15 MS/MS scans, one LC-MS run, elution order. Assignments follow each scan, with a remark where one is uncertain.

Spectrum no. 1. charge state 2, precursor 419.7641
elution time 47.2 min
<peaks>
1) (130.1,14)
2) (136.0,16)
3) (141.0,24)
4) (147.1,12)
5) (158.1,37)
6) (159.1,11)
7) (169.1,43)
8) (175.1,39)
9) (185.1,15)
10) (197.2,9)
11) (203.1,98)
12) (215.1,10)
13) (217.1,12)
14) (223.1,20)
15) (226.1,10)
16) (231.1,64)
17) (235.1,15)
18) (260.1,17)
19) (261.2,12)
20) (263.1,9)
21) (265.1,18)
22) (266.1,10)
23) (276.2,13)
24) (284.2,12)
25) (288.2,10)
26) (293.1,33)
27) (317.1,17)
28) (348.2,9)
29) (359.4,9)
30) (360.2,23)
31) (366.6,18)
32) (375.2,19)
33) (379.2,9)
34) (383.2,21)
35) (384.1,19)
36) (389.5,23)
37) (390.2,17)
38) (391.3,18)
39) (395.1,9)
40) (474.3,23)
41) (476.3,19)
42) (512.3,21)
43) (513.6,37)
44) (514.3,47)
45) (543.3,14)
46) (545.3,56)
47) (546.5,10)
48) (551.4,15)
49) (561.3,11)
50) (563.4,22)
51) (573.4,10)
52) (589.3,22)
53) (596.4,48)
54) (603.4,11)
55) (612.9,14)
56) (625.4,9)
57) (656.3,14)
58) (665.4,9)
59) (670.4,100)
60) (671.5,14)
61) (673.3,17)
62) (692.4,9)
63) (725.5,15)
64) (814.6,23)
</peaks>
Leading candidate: PAPVVTVR (0.70)
Interpreted peaks:
ion	m/z
a2+	141.0
y1-NH3+	158.1
b2+	169.1
y1+	175.1
b3+	266.1
y3+	375.2
y4+	474.3
y5+	573.4
y6+	670.4
y6+ M+1	671.5

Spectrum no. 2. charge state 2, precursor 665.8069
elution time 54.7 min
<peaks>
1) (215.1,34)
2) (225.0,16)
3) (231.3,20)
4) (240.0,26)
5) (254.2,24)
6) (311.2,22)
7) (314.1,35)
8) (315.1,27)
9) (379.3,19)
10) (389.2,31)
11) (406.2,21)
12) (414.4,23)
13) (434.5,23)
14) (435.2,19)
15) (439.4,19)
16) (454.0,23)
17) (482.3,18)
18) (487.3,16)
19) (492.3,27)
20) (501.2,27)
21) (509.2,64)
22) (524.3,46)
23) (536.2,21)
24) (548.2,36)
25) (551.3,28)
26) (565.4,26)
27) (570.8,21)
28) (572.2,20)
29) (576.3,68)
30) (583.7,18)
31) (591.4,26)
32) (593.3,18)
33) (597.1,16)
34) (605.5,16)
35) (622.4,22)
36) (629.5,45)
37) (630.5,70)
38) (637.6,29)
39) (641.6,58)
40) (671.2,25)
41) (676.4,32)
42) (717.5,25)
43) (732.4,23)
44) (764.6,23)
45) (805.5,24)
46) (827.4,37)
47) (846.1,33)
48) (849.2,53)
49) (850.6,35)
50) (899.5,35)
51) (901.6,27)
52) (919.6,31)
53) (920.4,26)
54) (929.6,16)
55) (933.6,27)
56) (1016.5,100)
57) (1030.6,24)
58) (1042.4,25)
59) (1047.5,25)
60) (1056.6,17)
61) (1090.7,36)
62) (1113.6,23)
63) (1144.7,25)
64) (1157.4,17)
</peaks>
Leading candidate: WPQNEQNC[Carbamidomethyl]VR (0.98)
Mass error: +8.1 ppm
Interpreted peaks:
ion	m/z
y3+	434.5
b4-NH3+	509.2
y8++	524.3
y4+	548.2
y5+	676.4
y6+	805.5
y7+	919.6
y8-NH3+	1030.6
y8+	1047.5
y9+	1144.7

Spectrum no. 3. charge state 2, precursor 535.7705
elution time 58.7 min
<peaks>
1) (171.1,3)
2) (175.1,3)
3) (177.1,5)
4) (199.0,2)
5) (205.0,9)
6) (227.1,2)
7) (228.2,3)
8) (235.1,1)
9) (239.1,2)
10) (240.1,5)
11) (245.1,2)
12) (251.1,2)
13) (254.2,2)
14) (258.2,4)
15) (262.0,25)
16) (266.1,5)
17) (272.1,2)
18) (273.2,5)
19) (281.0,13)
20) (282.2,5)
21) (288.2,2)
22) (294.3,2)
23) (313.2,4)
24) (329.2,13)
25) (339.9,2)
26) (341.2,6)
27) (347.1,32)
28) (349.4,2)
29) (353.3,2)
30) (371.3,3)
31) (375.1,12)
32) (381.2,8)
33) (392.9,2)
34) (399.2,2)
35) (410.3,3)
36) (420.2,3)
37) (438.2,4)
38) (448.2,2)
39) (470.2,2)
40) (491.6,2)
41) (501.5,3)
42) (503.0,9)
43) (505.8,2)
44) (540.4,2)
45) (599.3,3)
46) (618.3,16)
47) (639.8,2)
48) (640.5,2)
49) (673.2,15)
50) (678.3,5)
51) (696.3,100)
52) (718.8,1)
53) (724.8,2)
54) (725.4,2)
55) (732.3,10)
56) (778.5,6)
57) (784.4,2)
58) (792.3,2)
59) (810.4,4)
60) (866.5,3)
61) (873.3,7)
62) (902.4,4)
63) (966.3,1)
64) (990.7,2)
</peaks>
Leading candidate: GFGIPEGEHK (0.80)
Interpreted peaks:
ion	m/z
a2+	177.1
b2+	205.0
b3+	262.0
y2-H2O+	266.1
a4+	347.1
b4+	375.1
y5+	599.3
y6-H2O+	678.3
y6+	696.3
y7-NH3+	792.3
y8+	866.5

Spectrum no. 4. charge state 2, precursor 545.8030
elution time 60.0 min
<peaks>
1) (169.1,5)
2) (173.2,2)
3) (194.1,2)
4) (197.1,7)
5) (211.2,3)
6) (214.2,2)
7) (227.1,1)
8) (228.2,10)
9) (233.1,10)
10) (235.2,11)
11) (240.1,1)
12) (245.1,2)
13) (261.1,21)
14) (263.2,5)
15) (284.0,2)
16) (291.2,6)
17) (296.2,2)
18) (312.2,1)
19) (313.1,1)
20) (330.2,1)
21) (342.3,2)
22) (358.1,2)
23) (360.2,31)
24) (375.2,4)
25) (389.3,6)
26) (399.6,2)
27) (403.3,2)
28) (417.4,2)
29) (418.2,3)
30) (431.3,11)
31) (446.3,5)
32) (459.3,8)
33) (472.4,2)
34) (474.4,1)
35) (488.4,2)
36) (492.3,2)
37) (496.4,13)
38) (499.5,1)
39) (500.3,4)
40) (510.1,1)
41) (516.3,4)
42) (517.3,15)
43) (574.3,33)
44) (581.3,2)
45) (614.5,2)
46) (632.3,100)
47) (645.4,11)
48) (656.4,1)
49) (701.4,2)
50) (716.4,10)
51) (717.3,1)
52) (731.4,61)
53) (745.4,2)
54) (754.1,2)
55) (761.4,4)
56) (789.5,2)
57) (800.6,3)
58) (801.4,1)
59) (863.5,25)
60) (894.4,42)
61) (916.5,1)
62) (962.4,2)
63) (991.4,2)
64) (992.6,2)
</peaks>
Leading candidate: VPYVGGQVSGK (0.95)
Mass error: +8.8 ppm
Interpreted peaks:
ion	m/z
a2+	169.1
b2+	197.1
y3+	291.2
b3+	360.2
a4+	431.3
b4+	459.3
y10++	496.4
y5-H2O+	500.3
b5+	516.3
y7-H2O+	614.5
y7+	632.3
y8+	731.4
b8+	800.6
b8+ M+1	801.4
y9+	894.4

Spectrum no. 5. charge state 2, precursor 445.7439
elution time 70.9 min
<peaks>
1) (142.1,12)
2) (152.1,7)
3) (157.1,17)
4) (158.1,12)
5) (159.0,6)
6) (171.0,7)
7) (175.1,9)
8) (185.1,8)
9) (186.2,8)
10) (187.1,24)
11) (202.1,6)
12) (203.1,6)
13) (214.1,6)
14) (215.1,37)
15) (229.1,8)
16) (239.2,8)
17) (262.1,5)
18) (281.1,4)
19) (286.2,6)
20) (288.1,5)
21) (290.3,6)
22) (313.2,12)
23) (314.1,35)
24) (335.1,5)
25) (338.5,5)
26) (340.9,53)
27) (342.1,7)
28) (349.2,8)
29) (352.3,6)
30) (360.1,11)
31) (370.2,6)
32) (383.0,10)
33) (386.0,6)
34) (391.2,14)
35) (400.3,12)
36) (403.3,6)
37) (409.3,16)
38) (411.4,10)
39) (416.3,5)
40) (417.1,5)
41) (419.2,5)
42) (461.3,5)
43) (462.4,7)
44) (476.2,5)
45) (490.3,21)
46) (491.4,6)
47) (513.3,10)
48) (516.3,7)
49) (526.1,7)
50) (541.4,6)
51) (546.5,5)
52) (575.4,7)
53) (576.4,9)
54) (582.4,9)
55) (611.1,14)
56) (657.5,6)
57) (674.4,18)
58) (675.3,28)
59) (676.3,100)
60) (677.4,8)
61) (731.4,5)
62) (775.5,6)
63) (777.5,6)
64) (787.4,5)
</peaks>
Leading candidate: ITWVESR (0.95)
Mass error: +8.4 ppm
Interpreted peaks:
ion	m/z
y1-H2O+	157.1
y1+	175.1
a2+	187.1
b2+	215.1
y2+	262.1
y3+	391.2
y4+	490.3
y4+ M+1	491.4
y5+	676.3
y5+ M+1	677.4

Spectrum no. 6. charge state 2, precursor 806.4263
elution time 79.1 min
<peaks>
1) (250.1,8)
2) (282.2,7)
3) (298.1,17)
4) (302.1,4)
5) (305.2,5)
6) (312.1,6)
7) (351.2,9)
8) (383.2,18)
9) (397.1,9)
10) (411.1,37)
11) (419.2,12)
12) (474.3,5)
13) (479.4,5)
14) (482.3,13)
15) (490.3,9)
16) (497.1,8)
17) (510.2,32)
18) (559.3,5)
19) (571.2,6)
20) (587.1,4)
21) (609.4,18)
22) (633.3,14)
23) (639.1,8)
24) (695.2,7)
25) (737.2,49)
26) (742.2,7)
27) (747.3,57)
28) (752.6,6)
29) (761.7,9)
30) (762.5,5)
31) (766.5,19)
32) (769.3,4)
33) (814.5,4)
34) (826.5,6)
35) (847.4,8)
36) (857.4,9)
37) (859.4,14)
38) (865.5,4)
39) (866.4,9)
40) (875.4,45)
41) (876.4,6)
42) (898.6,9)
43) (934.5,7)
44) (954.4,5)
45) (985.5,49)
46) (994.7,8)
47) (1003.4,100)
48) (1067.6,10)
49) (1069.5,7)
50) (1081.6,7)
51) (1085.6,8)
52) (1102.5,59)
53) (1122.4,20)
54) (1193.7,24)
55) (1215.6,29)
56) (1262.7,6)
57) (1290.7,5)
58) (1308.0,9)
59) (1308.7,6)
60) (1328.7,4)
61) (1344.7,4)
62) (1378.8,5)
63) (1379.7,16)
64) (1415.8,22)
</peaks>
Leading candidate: no reliable match

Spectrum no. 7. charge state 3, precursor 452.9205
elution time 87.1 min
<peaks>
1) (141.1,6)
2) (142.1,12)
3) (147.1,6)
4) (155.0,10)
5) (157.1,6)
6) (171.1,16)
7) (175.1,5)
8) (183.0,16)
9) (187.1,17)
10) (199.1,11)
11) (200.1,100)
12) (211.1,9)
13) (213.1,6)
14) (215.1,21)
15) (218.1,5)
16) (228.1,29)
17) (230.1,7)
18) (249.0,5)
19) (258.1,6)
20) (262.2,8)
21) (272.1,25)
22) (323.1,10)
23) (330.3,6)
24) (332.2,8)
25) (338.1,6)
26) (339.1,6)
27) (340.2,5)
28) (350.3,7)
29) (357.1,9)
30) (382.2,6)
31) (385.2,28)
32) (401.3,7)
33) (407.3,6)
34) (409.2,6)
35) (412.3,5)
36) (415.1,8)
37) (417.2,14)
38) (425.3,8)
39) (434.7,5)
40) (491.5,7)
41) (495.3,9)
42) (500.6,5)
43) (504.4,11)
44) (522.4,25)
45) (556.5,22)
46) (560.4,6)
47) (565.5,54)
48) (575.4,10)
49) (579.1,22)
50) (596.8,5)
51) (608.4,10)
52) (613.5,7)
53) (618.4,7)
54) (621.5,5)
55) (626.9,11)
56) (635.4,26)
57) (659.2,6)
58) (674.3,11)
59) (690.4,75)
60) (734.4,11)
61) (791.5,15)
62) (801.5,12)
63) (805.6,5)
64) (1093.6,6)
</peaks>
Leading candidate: NIEEHVLHIPR (0.99)
Mass error: +6.4 ppm
Interpreted peaks:
ion	m/z
y1-H2O+	157.1
y1+	175.1
a2+	200.1
b2-NH3+	211.1
b2+	228.1
y2+	272.1
b3-H2O+	339.1
b3+	357.1
y3+	385.2
y4-H2O+	504.4
y4+	522.4
y9-H2O++	556.5
y9++	565.5
y5-NH3+	618.4
y5+	635.4
y6+	734.4

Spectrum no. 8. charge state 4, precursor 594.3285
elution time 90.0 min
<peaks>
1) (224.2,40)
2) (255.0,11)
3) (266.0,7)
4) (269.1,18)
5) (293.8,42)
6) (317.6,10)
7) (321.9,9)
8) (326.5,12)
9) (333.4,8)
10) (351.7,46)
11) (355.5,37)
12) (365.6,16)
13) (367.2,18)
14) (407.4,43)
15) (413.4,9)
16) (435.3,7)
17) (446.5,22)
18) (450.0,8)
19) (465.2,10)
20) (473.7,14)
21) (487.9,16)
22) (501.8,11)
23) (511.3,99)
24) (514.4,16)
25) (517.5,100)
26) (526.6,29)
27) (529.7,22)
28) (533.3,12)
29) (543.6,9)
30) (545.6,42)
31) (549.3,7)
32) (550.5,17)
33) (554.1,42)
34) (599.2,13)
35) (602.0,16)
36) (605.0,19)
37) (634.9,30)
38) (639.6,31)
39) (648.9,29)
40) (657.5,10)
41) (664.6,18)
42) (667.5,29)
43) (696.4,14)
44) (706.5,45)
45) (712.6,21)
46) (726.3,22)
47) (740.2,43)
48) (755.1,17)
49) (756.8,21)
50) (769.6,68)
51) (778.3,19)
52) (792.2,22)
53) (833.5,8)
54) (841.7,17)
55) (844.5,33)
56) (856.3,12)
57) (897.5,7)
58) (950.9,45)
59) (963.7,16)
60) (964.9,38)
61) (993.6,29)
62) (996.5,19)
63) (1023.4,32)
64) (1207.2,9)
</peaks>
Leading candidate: unknown

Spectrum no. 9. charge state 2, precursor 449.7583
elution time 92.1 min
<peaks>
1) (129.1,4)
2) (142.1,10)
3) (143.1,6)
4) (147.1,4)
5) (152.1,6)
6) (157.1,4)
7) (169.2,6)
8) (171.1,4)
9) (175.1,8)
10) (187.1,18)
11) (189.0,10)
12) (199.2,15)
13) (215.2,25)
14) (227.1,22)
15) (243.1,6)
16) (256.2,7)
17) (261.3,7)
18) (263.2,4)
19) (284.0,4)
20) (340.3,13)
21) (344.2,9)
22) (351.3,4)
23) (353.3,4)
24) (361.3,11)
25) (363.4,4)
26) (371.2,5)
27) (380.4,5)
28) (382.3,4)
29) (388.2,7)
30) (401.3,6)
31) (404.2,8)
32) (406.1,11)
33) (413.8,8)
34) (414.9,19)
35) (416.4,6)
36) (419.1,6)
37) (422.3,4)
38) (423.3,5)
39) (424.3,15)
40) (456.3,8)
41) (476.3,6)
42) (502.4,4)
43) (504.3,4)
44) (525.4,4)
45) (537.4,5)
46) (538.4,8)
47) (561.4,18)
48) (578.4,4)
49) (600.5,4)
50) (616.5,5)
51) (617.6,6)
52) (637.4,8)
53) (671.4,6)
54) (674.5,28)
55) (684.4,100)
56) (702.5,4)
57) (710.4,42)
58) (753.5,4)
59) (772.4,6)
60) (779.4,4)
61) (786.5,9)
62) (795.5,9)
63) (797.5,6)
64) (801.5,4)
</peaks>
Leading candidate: LTFIYNK (0.85)
Mass error: +6.7 ppm
Interpreted peaks:
ion	m/z
y1+	147.1
a2+	187.1
b2+	215.2
y2-H2O+	243.1
y2+	261.3
b3-H2O+	344.2
y3-H2O+	406.1
y3+	424.3
y4+	537.4
y5+	684.4

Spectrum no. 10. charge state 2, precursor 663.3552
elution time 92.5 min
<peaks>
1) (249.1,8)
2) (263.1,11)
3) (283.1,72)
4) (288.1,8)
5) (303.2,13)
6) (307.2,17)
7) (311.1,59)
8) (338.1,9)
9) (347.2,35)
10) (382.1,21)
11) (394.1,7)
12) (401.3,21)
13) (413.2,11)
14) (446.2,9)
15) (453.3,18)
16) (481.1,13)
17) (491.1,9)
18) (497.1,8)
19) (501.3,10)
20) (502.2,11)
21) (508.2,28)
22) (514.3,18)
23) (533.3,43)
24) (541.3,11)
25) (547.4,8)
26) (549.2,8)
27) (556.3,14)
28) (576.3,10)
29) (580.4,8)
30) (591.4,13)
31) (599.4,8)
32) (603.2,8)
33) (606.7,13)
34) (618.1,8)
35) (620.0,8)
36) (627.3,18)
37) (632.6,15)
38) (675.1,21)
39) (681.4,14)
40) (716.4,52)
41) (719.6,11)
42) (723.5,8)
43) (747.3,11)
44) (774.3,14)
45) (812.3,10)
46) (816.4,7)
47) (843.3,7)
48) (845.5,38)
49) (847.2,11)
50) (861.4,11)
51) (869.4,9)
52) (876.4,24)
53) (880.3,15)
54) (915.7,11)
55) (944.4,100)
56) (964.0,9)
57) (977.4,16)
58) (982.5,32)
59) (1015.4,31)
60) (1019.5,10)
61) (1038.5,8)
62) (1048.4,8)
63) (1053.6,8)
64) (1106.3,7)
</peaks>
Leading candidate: SGQAHEAMLLLR (0.99)
Mass error: +2.8 ppm
Interpreted peaks:
ion	m/z
y2+	288.1
y3+	401.3
a5+	453.3
b5+	481.1
y4+	514.3
y10++	591.4
y11++	620.0
y5-H2O+	627.3
b7+	681.4
y6+	716.4
b8+	812.3
y7+	845.5
y8+	982.5
b10+	1038.5
y9+	1053.6

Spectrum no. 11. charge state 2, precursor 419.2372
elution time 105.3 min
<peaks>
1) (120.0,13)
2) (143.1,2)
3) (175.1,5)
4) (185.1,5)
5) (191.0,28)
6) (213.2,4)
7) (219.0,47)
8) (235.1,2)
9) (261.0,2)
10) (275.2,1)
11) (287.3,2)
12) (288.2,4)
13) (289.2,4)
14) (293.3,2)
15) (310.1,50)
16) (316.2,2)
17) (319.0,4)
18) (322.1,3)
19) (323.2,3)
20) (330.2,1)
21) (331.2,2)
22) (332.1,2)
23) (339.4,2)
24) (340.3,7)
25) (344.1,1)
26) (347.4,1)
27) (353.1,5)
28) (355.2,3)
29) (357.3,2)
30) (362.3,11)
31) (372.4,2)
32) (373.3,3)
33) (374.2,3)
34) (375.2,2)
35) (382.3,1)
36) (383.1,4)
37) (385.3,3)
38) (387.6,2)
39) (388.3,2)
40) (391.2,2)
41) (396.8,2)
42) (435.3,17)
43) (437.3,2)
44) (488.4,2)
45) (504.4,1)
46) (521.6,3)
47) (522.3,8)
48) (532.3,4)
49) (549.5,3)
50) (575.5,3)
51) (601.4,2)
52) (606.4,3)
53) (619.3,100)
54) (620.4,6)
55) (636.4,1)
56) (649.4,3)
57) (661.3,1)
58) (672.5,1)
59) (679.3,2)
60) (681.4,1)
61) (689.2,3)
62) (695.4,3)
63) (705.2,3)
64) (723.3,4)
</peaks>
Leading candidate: FAPSFLR (0.85)
Mass error: +6.4 ppm | Protein's organism: Leishmania donovani
Interpreted peaks:
ion	m/z
y1+	175.1
a2+	191.0
b2+	219.0
y5++	310.1
y3+	435.3
b5-H2O+	532.3
y5+	619.3
y5+ M+1	620.4

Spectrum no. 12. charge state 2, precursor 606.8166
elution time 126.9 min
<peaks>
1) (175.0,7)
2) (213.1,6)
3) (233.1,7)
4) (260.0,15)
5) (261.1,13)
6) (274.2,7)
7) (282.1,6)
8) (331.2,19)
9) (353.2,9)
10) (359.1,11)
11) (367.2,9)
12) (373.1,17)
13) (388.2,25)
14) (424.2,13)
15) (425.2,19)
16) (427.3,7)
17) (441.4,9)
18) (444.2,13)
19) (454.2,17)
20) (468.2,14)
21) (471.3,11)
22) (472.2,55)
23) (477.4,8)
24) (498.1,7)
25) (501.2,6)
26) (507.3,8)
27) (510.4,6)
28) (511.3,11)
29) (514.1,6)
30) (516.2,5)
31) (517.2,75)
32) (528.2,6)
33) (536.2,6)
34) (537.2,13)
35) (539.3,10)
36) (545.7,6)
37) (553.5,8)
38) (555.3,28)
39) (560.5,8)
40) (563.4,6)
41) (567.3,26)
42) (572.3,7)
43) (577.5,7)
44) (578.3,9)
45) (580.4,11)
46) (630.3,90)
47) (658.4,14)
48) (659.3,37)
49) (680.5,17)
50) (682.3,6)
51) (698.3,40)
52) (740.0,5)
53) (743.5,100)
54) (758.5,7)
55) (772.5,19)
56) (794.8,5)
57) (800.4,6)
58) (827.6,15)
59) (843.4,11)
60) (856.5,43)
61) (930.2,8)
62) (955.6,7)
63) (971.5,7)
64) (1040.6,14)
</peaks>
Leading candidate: unknown

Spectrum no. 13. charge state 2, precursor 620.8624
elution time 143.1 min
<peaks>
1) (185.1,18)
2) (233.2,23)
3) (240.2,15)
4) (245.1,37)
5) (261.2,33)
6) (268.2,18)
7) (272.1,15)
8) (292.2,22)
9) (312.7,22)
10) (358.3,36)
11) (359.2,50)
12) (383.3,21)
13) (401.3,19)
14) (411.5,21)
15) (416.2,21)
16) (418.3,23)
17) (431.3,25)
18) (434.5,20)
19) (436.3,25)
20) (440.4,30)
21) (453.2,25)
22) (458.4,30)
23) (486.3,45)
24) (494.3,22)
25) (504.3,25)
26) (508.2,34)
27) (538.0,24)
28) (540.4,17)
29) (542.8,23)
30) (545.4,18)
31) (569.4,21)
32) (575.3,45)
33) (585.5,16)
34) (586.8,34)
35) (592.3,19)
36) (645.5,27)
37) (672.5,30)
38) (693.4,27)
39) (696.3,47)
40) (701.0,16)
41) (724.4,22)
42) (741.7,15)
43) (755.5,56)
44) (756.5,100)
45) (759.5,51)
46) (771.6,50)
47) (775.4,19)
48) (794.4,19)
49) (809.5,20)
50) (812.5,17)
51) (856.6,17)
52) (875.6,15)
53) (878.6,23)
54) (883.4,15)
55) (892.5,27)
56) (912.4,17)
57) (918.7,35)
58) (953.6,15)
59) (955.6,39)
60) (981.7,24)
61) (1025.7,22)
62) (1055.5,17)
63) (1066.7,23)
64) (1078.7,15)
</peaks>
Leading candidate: MLLQPDAALLR (0.70)
Interpreted peaks:
ion	m/z
b2+	245.1
b3+	358.3
y3-H2O+	383.3
y3+	401.3
a4+	458.4
b4+	486.3
y7+	755.5
y8+	883.4
b9+	953.6
b10+	1066.7

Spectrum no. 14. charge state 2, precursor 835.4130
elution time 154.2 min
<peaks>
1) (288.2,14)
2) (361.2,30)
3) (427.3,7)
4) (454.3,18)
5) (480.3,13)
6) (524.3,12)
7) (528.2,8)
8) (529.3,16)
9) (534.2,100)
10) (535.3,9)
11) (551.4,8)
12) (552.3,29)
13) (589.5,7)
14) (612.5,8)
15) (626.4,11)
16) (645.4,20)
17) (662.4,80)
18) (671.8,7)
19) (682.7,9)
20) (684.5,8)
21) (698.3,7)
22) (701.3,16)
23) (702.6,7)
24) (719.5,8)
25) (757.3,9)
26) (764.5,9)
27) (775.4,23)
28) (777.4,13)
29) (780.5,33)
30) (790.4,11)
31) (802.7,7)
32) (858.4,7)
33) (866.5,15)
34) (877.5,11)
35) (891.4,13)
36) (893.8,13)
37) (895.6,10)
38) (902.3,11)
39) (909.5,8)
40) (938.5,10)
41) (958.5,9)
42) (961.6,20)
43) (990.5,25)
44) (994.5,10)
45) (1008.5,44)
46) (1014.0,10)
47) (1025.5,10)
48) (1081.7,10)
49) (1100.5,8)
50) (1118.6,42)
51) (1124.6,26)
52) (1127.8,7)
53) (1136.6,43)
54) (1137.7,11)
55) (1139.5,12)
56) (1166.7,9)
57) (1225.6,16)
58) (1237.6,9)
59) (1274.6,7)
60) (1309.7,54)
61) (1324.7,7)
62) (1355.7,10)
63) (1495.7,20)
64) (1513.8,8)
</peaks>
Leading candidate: TMLVTYDAIQPFDR (0.90)
Mass error: -4.0 ppm | Protein's organism: Leishmania donovani
Interpreted peaks:
ion	m/z
b4-H2O+	427.3
b5-H2O+	528.2
b5-NH3+	529.3
y4+	534.2
y4+ M+1	535.3
y5-NH3+	645.4
y5+	662.4
y12++	719.5
y6+	775.4
b8-H2O+	877.5
y8+	961.6
b9-H2O+	990.5
b9+	1008.5
b10-H2O+	1118.6
y9+	1124.6
b10+	1136.6
b10+ M+1	1137.7
y10+	1225.6
y11+	1324.7
b13+	1495.7

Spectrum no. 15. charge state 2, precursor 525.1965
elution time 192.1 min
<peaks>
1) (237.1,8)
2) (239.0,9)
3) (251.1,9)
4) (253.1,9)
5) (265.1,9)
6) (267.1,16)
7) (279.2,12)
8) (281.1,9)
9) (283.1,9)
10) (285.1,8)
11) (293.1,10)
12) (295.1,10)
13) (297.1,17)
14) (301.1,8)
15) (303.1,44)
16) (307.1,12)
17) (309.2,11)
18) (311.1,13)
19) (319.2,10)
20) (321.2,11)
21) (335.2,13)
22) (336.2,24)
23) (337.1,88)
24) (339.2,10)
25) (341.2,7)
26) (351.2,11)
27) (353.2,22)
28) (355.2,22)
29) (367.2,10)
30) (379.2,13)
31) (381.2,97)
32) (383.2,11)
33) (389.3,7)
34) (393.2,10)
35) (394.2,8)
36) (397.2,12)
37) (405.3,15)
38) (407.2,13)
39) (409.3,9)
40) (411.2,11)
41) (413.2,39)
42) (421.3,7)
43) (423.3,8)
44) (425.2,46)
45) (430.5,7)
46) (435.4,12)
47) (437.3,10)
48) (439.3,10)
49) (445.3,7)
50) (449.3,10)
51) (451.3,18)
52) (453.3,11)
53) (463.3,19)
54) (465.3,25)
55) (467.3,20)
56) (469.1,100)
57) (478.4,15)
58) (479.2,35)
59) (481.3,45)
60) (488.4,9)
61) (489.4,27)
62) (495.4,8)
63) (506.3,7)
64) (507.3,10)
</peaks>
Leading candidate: no peptide assigned

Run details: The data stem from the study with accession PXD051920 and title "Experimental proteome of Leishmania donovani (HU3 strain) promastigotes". The sample is from Leishmania donovani. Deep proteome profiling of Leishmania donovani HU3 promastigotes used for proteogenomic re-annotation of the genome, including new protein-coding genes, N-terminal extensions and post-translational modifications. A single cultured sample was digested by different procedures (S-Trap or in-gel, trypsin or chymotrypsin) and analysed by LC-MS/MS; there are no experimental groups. Recorded for this sample: strain: HU3; material: promastigote cells; time: mid-logarithmic growth phase; medium: RPMI with 10% fetal bovine serum and hemin. Digested with trypsin. The data come from LTQ Orbitrap Velos. Fragment m/z values are accurate only to about 0.5.